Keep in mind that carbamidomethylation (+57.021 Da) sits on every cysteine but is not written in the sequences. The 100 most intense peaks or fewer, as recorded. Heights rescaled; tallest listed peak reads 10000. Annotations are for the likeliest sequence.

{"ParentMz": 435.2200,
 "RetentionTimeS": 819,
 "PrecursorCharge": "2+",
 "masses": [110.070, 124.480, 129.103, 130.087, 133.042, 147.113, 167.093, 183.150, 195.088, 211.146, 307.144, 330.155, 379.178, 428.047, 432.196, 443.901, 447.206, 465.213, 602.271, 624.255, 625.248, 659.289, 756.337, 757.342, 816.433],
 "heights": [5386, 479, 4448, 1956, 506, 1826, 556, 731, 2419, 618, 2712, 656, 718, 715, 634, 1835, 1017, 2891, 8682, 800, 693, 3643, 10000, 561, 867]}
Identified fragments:
147.113 y1
307.144 y2
465.213 y4
602.271 y5
659.289 y6
330.155 y6^2+
756.337 y7
211.146 b2
129.103 y1-H2O
130.087 y1-NH3
447.206 y4-H2O
183.150 a2
167.093 int. GH-CO
195.088 int. GH
110.070 imm(H)
133.042 imm(C(cam))
757.342 y7 iso1
Likeliest peptide: LPGHGTCK
Probability correct: 99%
Close rivals: none found
Modified residues: only the fixed ones
Precursor mass error: +3.4 ppm
Intensity explained: 88%
Bond coverage: 6 of 7
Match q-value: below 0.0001
From protein: Alpha/beta fold hydrolase (FUT82_12860, A0A0B7GWZ7)
Residues: 58-65
Observed mass: 868.425 Da
Stretches of unproven order: G5-T6

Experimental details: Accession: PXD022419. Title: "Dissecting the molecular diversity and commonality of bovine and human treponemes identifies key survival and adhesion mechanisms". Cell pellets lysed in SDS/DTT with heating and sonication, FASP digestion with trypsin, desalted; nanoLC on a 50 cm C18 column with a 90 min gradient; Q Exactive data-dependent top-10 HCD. Sample details: material: cell pellet. Proteolysis was carried out with trypsin. Spectrometer: Q Exactive.